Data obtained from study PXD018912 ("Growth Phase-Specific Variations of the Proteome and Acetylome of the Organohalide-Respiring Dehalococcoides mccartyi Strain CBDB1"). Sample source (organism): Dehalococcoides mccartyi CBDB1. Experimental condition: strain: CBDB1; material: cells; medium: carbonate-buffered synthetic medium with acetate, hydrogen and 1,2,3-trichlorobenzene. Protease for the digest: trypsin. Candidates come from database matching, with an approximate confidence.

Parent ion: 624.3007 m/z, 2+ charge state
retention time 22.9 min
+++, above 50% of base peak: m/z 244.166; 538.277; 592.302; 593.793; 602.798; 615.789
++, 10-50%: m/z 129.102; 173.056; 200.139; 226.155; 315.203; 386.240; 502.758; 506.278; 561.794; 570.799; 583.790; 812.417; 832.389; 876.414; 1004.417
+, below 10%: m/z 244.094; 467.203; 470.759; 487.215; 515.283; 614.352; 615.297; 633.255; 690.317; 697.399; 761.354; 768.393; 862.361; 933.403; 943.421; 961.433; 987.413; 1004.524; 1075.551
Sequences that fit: {"[+43.0058]-EAKDM[+15.9949]VEAAPK": 0.90}
Modified residues: carbamylation on the N-terminus and oxidation on M5
Precursor mass error: +0.4 ppm
Intensity explained: 69%
Backbone bonds with an ion: 9 of 10
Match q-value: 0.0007
Organism: Dehalococcoides mccartyi
Neutral mass: 1246.587 Da
Assigned peaks: 129.102 [y1-18] | 173.056 [b1] | 200.139 [internal-AK] | 226.155 [y2-18] | 244.094 [b2] | 244.166 [y2] | 315.203 [y3] | 386.240 [y4] | 467.203 [b8^2+] | 470.759 [y9-64^2+] | 487.215 [b4] | 502.758 [y9^2+] | 506.278 [y10-64^2+] | 515.283 [y5] | 538.277 [y10^2+] | 592.302 [precursor-64^2+] | 614.352 [y6] | 615.297 [precursor-18^2+] | 615.789 [precursor-17^2+] | 812.417 [y8-64] | 862.361 [b7] | 876.414 [y8] | 933.403 [b8] | 987.413 [b9-17] | 1075.551 [y10]